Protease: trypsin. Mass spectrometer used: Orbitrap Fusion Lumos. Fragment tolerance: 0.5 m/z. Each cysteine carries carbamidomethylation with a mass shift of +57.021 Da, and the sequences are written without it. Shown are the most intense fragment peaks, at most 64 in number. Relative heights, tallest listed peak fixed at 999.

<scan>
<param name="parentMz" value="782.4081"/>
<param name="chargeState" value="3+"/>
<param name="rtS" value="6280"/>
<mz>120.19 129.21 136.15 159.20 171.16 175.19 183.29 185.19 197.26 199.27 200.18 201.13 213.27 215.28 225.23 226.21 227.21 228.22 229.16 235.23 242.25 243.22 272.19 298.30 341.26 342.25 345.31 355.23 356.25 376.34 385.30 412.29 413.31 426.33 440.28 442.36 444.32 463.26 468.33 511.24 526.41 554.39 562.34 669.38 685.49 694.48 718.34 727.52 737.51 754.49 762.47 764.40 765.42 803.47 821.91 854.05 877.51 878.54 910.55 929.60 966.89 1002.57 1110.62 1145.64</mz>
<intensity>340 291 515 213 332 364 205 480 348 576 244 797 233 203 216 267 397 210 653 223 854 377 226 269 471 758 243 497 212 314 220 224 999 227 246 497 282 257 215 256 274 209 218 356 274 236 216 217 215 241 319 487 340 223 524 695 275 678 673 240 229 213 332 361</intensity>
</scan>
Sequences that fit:
  DIIAILGM[Oxidation]DELSEEDKLVVAR: highly likely, 90%
Mods: oxidation on M8
Chemical formula: C101H173N25O36S
Bond coverage: 12 of 20
Residues the ladder does not order: D1-I2, G7-D9, E10-L11, S12-E13, E14-D15, K16-L17, V19-A20
Assigned peaks:
b4	413.31
a2	201.13
b3	342.25
y15^2	854.05
y16^2	910.55
b2	229.16
b15-H2O^2	821.91
b14-H2O^2	764.40
y1	175.19
y10	1145.64
y4	444.32
b5	526.41
y6	685.49
y3	345.31
y8	929.60
y12^2	694.48
y17^2	966.89
y4-H2O	426.33
a4	385.30
y18^2	1002.57